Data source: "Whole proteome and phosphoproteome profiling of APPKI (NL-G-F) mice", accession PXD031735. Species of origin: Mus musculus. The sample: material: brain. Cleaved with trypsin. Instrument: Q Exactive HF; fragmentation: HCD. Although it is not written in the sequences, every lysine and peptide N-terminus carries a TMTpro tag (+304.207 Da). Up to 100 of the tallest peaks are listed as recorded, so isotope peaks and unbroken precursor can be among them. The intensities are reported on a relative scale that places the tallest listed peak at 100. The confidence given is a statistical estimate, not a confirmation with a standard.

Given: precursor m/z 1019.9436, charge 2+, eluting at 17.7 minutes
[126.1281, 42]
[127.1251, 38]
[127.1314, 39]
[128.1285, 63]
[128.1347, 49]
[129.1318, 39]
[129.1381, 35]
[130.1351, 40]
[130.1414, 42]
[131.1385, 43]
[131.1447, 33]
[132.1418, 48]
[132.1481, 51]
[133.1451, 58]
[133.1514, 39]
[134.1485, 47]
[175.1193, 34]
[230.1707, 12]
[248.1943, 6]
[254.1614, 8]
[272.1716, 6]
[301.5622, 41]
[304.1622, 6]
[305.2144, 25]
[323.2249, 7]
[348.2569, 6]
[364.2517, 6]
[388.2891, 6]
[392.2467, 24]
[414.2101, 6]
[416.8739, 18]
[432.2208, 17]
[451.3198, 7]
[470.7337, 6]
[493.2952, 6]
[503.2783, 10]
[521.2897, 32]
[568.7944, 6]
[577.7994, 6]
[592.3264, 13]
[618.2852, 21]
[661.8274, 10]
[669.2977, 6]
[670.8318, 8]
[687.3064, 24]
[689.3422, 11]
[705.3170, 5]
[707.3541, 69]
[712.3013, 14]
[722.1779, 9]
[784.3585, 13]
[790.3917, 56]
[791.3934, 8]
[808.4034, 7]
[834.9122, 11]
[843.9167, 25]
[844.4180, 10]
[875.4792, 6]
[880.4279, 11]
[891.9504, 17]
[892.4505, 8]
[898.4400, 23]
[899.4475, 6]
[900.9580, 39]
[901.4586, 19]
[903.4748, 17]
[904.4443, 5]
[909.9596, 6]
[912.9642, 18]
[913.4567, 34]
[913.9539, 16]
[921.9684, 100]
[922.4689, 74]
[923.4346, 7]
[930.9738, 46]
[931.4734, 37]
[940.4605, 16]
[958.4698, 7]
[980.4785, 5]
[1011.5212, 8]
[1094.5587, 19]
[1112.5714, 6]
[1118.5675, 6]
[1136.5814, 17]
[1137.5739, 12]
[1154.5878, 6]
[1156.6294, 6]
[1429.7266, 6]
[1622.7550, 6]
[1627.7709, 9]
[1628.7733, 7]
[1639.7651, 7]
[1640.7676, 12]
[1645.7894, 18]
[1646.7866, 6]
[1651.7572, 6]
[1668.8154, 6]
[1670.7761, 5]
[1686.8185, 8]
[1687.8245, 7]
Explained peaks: 126.1281 tag reporter, 127.1251 tag reporter, 127.1314 tag reporter, 128.1285 tag reporter, 128.1347 tag reporter, 129.1318 tag reporter, 129.1381 tag reporter, 130.1351 tag reporter, 130.1414 tag reporter, 131.1385 tag reporter, 131.1447 tag reporter, 132.1418 tag reporter, 132.1481 tag reporter, 133.1451 tag reporter, 133.1514 tag reporter, 134.1485 tag reporter, 175.1193 y1, 304.1622 y2, 305.2144 cleaved tag, 364.2517 a1, 392.2467 b1, 414.2101 y3-H2O, 432.2208 y3, 470.7337 y8-H3PO4(2+), 493.2952 a2, 503.2783 b2-H2O, 521.2897 b2, 592.3264 b3, 618.2852 y5, 687.3064 y6-H3PO4, 689.3422 b4-H2O, 707.3541 b4, 790.3917 b5-H3PO4, 791.3934 b5-H3PO4 isotope, 903.4748 b6-H3PO4, 940.4605 y8-H3PO4, 1156.6294 b8-H3PO4
Candidate: SEADT[Phospho]LPRS[Phospho]GEQER
How sure: 0.99
Modified residues: phosphorylation on T5 and phosphorylation on S9 | Molecular formula: C70[13C]7H130N22[15N]2O36P2 | Calculated mass: 2037.8730 Da | Bonds covered: 8 of 13 | Protein: Hepatic and glial cell adhesion molecule (Hepacam, Q640R3) | Organism: Mus musculus